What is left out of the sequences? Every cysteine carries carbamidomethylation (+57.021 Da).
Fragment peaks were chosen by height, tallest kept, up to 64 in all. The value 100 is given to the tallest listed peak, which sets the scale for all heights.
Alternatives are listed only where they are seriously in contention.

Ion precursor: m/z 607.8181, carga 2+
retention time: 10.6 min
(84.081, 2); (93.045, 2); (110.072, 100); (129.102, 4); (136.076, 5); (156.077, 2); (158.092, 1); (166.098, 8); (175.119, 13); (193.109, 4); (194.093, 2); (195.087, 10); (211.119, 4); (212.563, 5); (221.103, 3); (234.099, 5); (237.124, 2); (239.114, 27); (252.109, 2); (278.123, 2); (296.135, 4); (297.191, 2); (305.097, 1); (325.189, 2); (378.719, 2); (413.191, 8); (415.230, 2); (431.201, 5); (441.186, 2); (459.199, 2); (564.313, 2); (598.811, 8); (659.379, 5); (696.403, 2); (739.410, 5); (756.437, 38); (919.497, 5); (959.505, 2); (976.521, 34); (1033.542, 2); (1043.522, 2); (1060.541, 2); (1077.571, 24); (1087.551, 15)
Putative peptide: HTGYPGGIKER
Confidence: secure
Elemental formula: C53H83N17O16
Calculated mass: 1213.6204 Da
Error: +1.1 ppm
Matched intensity: 78%
Bond coverage: 6 of 10
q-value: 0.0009
Observed mass: 1213.622 Da
Explained peaks:
110.072 imm. H
756.437 y7
976.521 y9
239.114 b2
1077.571 y10
175.119 y1
598.811 prec-H2O++
431.201 a4
136.076 imm. Y
739.410 y7-NH3
919.497 y8
659.379 y6
211.119 a2
296.135 b3
221.103 b2-H2O
378.719 y7++
441.186 b4-H2O
278.123 b3-H2O
84.081 imm. K-NH3
459.199 b4
415.230 y3-NH3
325.189 int. PGGI
1060.541 y10-NH3
158.092 y1-NH3

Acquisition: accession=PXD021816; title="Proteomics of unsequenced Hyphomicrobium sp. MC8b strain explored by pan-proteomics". The biological material was derived from Hyphomicrobium sp. MC8b. Recorded for this sample: strain: MC8b; material: cells; medium: mineral minimal medium; time: exponential phase; genome: PRJEB40967. enzyme=trypsin. The data come from Q Exactive HF.